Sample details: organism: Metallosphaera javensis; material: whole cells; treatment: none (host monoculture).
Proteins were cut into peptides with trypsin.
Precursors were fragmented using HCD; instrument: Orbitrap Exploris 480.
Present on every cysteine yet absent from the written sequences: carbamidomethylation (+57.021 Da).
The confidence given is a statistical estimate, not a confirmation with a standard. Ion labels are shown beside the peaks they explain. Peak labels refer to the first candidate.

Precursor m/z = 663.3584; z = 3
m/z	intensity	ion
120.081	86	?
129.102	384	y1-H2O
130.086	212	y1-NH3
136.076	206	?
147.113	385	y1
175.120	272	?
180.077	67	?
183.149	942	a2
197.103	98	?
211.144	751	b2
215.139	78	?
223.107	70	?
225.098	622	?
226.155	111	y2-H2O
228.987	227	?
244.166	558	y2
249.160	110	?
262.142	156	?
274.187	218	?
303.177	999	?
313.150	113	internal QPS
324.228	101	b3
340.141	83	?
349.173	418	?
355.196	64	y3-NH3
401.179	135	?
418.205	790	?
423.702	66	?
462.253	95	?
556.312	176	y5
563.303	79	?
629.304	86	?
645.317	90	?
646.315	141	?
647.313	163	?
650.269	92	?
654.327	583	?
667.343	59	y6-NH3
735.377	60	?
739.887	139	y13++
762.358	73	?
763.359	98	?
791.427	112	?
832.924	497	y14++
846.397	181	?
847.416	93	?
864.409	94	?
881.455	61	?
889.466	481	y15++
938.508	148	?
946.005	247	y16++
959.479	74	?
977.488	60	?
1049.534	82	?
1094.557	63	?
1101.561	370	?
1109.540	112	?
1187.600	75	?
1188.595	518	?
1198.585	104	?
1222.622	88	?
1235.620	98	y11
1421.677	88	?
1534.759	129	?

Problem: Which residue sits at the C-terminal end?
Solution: Residue: lysine (K).

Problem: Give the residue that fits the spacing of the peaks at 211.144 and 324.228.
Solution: For a gap of 113.084, the match is leucine or isoleucine (L/I), with residue mass 113.084.

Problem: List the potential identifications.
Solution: PLIWSRPPVEEQPSQPK, confident

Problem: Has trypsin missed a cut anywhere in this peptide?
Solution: There are none.

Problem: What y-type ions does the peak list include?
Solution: y1, y2, y5, y11, y13, y14, y15 and y16.

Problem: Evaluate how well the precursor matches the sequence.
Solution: With a calculated m/z of 663.3582, the error comes to +0.3 ppm.

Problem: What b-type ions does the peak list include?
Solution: b2 and b3.